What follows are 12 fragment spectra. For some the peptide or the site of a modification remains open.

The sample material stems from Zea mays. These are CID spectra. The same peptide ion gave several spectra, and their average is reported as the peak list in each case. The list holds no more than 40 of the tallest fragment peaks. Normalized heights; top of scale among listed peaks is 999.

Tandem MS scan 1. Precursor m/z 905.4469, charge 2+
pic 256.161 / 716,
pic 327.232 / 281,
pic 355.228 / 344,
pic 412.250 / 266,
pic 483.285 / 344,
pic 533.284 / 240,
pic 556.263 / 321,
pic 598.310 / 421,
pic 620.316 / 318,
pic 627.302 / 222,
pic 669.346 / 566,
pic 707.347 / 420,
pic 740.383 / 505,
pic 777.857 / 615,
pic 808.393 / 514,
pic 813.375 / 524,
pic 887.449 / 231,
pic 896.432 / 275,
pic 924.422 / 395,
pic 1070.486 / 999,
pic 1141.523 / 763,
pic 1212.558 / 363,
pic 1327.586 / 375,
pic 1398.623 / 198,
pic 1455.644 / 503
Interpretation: AIAVGADAAFDTSSGDLTK
Posterior probability: 99%
Peak assignments:
b3 256.161
a4 327.232
b4 355.228
b5 412.250
b6 483.285
y5 533.284
b7 598.310
y6 620.316
b8 669.346
y7 707.347
b9 740.383
y16^2 777.857
y8 808.393
y17^2 813.375
b10 887.449
precursor-H2O^2 896.432
y10 1070.486
y11 1141.523
y12 1212.558
y13 1327.586
y14 1398.623
y15 1455.644

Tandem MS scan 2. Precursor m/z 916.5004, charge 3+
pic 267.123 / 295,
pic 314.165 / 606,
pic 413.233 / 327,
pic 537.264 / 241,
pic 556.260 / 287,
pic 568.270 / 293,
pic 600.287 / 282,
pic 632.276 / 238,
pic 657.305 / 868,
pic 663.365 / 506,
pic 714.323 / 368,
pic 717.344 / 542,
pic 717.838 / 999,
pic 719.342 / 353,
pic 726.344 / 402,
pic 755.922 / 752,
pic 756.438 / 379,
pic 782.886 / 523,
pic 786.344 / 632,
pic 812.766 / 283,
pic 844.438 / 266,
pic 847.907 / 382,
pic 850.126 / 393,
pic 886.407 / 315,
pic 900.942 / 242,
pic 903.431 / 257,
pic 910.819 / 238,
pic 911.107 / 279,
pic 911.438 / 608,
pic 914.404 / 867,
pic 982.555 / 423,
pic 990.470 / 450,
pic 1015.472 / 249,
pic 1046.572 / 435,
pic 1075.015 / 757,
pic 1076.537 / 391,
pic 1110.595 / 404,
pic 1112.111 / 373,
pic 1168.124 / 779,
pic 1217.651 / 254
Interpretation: AELVDEEQPILPTLHDIILQGLYK
Posterior probability: 90%
Peak assignments:
b3 314.165
b4 413.233
b6 657.305
y13^2 755.922
b7 786.344
a8 886.407
b16^2 900.942
precursor-NH3^3 910.819
b8 914.404
y19^2 1110.595
y20^2 1168.124
y21^2 1217.651

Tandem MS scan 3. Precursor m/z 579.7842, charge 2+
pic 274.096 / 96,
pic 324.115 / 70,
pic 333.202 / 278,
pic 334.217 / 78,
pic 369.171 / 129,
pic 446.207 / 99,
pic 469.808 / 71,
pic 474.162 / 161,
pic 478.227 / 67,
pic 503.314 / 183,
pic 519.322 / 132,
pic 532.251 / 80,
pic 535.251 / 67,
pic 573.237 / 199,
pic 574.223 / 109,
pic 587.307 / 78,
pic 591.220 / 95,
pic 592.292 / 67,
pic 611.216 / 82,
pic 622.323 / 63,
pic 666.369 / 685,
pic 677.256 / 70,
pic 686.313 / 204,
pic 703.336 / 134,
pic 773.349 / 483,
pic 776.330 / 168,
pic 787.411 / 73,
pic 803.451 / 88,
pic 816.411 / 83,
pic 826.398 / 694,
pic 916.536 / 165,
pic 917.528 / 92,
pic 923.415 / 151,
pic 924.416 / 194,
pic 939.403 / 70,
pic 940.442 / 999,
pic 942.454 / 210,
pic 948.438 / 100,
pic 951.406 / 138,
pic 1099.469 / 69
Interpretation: AFNC(cam)YAVSVK
Posterior probability: 99%
Peak assignments:
y3 333.202
y5 503.314
y9-H2O^2 535.251
y6 666.369
y7 826.398
y8-NH3 923.415
y8 940.442

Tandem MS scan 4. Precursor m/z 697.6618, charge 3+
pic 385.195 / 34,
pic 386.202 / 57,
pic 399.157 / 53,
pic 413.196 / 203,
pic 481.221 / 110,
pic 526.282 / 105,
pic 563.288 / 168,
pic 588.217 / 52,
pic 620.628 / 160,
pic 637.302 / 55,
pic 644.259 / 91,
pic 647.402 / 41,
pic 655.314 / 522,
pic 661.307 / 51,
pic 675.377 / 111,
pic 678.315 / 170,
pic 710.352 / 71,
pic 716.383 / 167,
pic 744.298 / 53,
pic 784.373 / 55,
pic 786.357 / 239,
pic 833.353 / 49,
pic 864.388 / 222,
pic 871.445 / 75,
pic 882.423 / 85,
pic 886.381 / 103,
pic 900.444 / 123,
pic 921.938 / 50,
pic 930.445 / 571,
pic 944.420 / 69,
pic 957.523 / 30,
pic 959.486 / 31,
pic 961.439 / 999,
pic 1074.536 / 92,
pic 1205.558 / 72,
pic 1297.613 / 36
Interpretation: AC(cam)PTDVLEMIPWDGC(cam)KAK
Posterior probability: 90%
Peak assignments:
internal-PWD 399.157
internal-PTDV 413.196
y8^2 481.221
internal-PTDVL 526.282
y5 563.288
y16^3 620.628
b6 644.259
internal-PTDVLE 655.314
y6 678.315
internal-PWDGC(cam)K 744.298
y7 864.388
b8 886.381
y16^2 930.445
y8-NH3 944.420
y8 961.439
y10 1205.558

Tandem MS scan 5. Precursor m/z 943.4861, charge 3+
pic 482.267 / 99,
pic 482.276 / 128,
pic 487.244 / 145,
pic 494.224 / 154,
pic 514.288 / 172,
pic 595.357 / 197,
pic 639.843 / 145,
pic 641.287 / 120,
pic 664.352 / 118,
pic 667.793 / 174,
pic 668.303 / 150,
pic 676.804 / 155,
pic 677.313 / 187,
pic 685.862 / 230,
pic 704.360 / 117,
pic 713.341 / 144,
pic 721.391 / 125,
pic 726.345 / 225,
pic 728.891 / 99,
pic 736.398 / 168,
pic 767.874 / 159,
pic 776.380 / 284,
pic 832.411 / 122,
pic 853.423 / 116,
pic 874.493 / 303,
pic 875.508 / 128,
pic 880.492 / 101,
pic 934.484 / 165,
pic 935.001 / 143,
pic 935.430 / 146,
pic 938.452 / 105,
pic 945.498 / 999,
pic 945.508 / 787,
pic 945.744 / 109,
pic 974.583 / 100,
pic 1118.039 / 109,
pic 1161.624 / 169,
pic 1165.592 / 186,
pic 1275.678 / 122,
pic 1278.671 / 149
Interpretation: DINHGETIWNTAVVIGNNGN(deam)IIGIHR
Posterior probability: 65%
Competing matches: DINHGETIWNTAVVIGNN(deam)GNIIGIHR (prob. 15%); none of these (prob. 20%)
Peak assignments (top candidate):
y4 482.276
y5 595.357
y12^2 639.843
b11^2 641.287
b12-H2O^2 667.793
b12-H2O^2+i 668.303
b12^2 676.804
b12^2+i 677.313
b13^2 726.345
b15^2 832.411
y8 880.492
y11 1165.592
y12 1278.671

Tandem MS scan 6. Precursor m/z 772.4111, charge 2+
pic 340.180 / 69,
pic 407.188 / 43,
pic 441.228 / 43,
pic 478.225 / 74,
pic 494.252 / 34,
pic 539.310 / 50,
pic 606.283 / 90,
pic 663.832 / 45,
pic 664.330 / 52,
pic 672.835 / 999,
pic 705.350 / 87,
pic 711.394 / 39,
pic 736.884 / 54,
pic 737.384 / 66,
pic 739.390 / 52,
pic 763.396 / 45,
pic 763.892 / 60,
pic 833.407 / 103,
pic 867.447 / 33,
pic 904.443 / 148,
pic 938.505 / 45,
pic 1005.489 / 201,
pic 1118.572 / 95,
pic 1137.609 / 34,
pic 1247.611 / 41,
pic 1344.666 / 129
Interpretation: AKPELTAQVQAMEK
Posterior probability: 99%
Peak assignments:
internal-PEL 340.180
y3 407.188
internal-PELT 441.228
y4 478.225
b5 539.310
y5 606.283
y12-H2O^2 663.832
y12-H2O^2+i 664.330
y12^2 672.835
y6 705.350
b7 711.394
y13^2 736.884
y13^2+i 737.384
precursor-H2O^2 763.396
precursor-NH3^2 763.892
y7 833.407
y8 904.443
y9 1005.489
y10 1118.572
b11 1137.609
y11 1247.611
y12 1344.666

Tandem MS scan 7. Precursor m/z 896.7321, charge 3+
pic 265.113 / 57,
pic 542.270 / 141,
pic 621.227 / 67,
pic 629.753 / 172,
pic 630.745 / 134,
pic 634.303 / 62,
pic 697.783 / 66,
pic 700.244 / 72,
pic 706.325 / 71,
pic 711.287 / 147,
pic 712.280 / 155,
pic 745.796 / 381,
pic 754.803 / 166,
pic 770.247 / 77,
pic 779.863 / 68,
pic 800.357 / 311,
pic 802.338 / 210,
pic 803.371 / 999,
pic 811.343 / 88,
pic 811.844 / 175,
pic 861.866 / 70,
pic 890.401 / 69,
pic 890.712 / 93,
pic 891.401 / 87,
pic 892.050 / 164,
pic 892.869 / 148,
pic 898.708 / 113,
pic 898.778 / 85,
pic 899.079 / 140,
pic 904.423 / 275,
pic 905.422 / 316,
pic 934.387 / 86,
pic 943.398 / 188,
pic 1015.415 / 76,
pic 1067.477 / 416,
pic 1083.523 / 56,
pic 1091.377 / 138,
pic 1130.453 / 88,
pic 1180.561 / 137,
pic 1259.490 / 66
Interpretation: AMNHEFGDIDQYSIYTPSC(cam)AAAAR
Posterior probability: 90%
Peak assignments:
internal-YT 265.113
b11^2 629.753
y12^2 634.303
y7 706.325
b12^2 711.287
b6-H2O 712.280
b13-H2O^2 745.796
b13^2 754.803
y14^2 779.863
b14-H2O^2 802.338
y8 803.371
b14^2 811.343
precursor-H2O^3 890.712
b15^2 892.869
y9 904.423
y9+i 905.422
b16-H2O^2 934.387
b16^2 943.398
b9 1015.415
y10 1067.477
b10 1130.453
y11 1180.561

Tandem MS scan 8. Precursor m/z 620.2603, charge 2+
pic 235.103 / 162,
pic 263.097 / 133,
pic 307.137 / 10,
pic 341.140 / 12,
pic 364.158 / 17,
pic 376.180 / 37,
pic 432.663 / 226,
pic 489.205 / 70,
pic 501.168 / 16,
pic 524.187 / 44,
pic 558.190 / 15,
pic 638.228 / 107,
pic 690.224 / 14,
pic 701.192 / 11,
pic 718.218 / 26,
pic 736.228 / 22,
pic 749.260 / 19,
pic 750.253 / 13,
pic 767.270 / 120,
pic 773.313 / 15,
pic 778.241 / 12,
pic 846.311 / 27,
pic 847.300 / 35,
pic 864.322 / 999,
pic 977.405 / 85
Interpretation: DFLPENC(cam)GC(cam)K
Posterior probability: 99%
Peak assignments:
a2 235.103
b2 263.097
y2 307.137
internal-PEN 341.140
y3 364.158
b3 376.180
y7^2 432.663
y8^2 489.205
internal-PENC(cam) 501.168
y4 524.187
internal-PENC(cam)G 558.190
y5 638.228
internal-PENC(cam)GC(cam) 718.218
y6-H2O 749.260
y6-NH3 750.253
y6 767.270
y7-H2O 846.311
y7-NH3 847.300
y7 864.322
y8 977.405

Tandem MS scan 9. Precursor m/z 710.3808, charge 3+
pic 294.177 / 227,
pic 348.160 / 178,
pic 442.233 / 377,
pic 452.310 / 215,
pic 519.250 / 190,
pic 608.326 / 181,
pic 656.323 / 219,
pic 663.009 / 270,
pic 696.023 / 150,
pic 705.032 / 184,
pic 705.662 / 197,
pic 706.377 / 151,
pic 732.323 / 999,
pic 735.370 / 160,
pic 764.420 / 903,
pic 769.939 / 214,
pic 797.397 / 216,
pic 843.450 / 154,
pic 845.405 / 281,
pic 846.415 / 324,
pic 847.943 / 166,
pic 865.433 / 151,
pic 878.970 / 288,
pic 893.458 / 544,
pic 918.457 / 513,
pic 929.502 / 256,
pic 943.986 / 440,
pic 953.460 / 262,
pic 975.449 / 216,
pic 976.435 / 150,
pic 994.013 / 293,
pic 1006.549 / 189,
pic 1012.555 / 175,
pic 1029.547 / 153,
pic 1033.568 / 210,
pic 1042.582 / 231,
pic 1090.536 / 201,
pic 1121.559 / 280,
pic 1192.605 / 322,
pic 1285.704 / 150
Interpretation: AATEAFKPLLLEIGHEDFK
Posterior probability: 99%
Peak assignments:
y2 294.177
y17^3 663.009
y6 732.323
y13^2 769.939
y14^2 843.450
y7 845.405
y15^2 878.970
b17^2 918.457
b9 929.502
y17^2 994.013
y18^2 1029.547
b10 1042.582

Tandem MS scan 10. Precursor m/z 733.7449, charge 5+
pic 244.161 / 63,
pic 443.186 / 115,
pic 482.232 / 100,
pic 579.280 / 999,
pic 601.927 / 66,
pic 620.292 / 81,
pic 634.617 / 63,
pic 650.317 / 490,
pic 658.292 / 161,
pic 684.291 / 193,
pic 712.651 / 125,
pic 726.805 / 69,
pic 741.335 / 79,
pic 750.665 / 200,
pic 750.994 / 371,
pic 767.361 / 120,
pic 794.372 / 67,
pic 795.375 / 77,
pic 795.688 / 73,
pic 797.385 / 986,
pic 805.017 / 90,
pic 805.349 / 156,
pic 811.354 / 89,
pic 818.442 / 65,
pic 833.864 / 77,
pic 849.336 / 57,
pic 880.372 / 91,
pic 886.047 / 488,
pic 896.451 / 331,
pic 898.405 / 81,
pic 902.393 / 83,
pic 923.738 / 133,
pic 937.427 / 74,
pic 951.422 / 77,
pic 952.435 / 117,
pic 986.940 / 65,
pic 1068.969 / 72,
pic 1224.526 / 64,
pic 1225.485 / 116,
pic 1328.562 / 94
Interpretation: AHDANFSNRPPNSGAEHVAYNYQDLVFAPYGSR
Posterior probability: 90%
Peak assignments:
y4 482.232
y5 579.280
b18^3 634.617
y6 650.317
b19^3 658.292
b20^3 712.651
b21^3 750.665
b21^3+i 750.994
y7 797.385
b22^3 805.017
b22^3+i 805.349
b24^3 886.047
y8 896.451
b25^3 923.738
b18^2 951.422
b19^2 986.940
b24^2 1328.562

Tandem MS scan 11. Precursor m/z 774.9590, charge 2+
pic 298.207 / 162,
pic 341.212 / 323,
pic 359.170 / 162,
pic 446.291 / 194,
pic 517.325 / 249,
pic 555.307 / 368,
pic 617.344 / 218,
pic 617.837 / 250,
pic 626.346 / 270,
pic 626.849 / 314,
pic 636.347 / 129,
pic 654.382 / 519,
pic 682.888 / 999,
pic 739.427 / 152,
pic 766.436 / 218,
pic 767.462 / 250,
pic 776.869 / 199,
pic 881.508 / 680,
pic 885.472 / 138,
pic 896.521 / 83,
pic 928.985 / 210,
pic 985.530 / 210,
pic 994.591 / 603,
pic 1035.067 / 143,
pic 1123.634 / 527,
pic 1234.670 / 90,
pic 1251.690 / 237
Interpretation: AILQELNLHASVLK
Posterior probability: 99%
Peak assignments:
b3 298.207
internal-LNL 341.212
y4 446.291
y5 517.325
b5 555.307
y11-H2O^2 617.344
y11-NH3^2 617.837
y11^2 626.346
y11^2+i 626.849
b12-H2O^2 636.347
y6 654.382
y12^2 682.888
y13^2 739.427
precursor-NH3^2 766.436
y7 767.462
y8 881.508
y9 994.591
y10 1123.634
y11-NH3 1234.670
y11 1251.690

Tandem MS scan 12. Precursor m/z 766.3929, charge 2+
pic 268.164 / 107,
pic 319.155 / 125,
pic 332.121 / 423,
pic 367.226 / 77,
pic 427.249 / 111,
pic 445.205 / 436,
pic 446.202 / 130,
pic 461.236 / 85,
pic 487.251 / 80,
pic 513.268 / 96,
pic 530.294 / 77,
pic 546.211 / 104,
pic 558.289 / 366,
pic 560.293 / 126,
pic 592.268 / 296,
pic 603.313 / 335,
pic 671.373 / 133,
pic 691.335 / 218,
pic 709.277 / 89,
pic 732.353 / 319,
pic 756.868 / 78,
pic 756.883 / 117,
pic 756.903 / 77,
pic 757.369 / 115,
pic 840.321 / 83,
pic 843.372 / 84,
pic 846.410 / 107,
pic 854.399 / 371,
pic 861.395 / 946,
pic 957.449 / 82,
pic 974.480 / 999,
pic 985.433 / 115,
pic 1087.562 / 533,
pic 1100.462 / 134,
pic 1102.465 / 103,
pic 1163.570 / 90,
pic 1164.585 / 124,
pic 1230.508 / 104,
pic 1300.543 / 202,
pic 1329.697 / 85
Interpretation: AMEILIEESNVQR
Posterior probability: 99%
Peak assignments:
b3 332.121
b4 445.205
b4+i 446.202
internal-MEIL 487.251
a5 530.294
b5 558.289
y5 603.313
b6 671.373
y6 732.353
precursor-H2O^2 757.369
y7 861.395
y8-NH3 957.449
y8 974.480
y9 1087.562
y11 1329.697